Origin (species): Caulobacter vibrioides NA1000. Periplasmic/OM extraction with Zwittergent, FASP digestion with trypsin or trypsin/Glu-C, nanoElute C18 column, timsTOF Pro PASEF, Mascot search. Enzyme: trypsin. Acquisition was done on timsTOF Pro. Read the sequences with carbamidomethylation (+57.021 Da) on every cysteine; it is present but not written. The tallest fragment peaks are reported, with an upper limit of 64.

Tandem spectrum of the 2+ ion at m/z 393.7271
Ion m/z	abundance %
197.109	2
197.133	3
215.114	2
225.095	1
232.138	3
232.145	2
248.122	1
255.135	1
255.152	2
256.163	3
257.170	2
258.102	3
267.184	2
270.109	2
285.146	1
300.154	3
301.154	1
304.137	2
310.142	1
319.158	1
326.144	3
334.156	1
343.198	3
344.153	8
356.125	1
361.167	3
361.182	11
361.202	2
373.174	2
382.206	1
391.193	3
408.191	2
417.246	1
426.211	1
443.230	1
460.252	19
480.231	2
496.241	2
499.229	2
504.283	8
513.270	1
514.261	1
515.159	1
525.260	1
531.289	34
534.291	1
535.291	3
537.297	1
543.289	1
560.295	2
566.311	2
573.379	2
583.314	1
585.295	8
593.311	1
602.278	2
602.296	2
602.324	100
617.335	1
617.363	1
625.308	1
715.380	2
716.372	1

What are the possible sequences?
#1 ALAAVEGR	99%

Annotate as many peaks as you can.
215.114 y2-17, 232.138 y2, 256.163 b3, 300.154 AVE internal, 344.153 y3-17, 361.182 y3, 443.230 y4-17, 460.252 y4, 513.270 y5-18, 514.261 y5-17, 531.289 y5, 537.297 b6-18, 585.295 y6-17, 602.324 y6

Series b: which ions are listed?
b3.

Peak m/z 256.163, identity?
The ion b3 accounts for m/z 256.163: the first 3 residues (ALA), charge 1+.

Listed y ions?
y2, y3, y4, y5 and y6.

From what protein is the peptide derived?
Elongation factor Tu (tufA, Q99QM0), residues 175 to 182.